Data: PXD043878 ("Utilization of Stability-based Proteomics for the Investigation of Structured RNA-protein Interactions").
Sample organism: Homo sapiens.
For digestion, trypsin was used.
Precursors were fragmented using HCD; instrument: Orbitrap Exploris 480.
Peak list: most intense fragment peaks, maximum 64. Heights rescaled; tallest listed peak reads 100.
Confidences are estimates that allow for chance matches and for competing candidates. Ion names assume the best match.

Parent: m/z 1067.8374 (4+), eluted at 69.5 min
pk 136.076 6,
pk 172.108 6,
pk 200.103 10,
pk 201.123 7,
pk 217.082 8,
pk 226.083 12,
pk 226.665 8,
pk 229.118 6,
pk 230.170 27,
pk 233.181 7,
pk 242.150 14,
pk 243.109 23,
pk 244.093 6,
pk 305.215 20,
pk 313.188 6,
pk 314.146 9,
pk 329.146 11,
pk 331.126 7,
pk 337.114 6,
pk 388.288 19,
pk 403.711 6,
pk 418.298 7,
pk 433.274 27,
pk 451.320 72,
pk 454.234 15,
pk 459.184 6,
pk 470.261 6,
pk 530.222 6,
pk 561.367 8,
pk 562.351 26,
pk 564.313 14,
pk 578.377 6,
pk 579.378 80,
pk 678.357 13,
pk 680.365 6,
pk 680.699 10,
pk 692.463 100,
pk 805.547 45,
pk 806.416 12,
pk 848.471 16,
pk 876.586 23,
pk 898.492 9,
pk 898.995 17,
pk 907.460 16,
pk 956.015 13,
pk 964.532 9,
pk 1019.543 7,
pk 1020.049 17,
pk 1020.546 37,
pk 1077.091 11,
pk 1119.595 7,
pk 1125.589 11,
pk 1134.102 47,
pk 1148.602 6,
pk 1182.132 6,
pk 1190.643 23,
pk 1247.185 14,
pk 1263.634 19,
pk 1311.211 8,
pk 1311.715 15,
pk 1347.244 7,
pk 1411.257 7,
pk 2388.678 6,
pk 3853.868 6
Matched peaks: 451.320 (y1 +K[+304.2071]) | 579.378 (y2 +Q) | 692.463 (y3 +I) | 805.547 (y4 +I) | 876.586 (y5 +A) | 433.274 (b1 +[+304.2071]-Q) | 564.313 (b2 +M) | 678.357 (b3 +N) | 806.416 (b4 +Q) | 907.460 (b5 +T) | 1020.546 (b6 +L) | 1148.602 (b7 +Q) | 1263.634 (b8 +D) | 848.471 (b9++ +K[+304.2071]) | 898.995 (b10++ +T) | 956.015 (b11++ +N) | 1020.049 (b12++ +Q) | 1134.102 (b14++ +ID) | 1190.643 (b15++ +L) | 1247.185 (b16++ +L) | 1311.211 (b17++ +Q) | 1411.257 (b19++ +AE) | 561.367 (y2-H2O) | 562.351 (y2-NH3) | 1125.589 (b14-NH3++) | 1182.132 (b15-NH3++) | 172.108 (int(QA-CO)) | 200.103 (int(QA)) | 201.123 (int(IS)) | 217.082 (int(SE)) | 229.118 (int(ID)) | 242.150 (int(LQ)) | 243.109 (int(NQ)) | 244.093 (int(QD)) | 313.188 (int(LQA)) | 314.146 (int(NQA)) | 329.146 (int(QAE)) | 331.126 (int(SEN)) | 459.184 (int(SENQ)) | 470.261 (int(QIDL)) | 305.215 (tag ion) | 1311.715 (b17++ M+1)
Call: [+304.2071]-QMNQTLQDK[+304.2071]TNQIDLLQAEISENQAIIQK[+304.2071], confident, 99%
PTMs: a TMTpro tag on the N-terminus, a TMTpro tag on K9 and a TMTpro tag on K29
Chemical formula: C165[13C]21H314N44[15N]6O60S
Calculated monoisotopic mass: 4267.3304 Da
Protein: Golgin subfamily B member 1 (GOLGB1, Q14789)
Protein positions: 1096-1124
Species: Homo sapiens
Measured neutral mass: 4267.320 Da